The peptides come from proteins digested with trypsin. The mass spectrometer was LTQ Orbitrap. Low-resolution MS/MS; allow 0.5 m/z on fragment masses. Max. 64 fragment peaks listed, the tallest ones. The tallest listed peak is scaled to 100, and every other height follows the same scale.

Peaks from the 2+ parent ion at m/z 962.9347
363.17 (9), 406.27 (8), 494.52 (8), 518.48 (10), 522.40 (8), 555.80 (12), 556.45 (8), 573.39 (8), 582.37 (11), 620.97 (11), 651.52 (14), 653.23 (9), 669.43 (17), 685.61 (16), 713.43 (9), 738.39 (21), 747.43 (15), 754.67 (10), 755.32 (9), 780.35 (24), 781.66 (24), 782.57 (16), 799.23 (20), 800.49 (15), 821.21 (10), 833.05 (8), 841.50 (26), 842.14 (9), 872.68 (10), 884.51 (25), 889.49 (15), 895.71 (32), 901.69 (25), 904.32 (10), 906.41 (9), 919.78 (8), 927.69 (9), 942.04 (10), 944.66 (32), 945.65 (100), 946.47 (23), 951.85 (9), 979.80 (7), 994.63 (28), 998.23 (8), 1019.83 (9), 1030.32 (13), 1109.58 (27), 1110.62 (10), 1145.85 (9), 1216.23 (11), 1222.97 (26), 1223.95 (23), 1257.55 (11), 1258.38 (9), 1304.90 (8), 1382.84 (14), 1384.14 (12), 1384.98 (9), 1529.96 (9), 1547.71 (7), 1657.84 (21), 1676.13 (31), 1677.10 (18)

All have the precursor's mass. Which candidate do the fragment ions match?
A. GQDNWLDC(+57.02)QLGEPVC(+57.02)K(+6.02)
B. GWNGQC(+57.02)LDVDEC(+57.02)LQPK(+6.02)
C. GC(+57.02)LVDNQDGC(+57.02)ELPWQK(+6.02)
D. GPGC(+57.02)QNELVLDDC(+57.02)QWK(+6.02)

B (GWNGQC(+57.02)LDVDEC(+57.02)LQPK(+6.02)). Counting the matched b and y ions gives 0 for A, 12 for B, 0 for C and 1 for D.

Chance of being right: 99%
Identified fragments: {"651.52": "y5", "780.35": "y6", "895.71": "y7", "994.63": "y8", "1109.58": "y9", "1222.97": "y10", "1382.84": "y11", "841.50": "y14++", "1547.71": "b13", "1676.13": "b14", "1257.55": "b11-NH3", "1657.84": "b14-H2O", "1110.62": "y9 isotope", "1223.95": "y10 isotope", "1258.38": "b11-NH3 isotope", "1677.10": "b14 isotope"}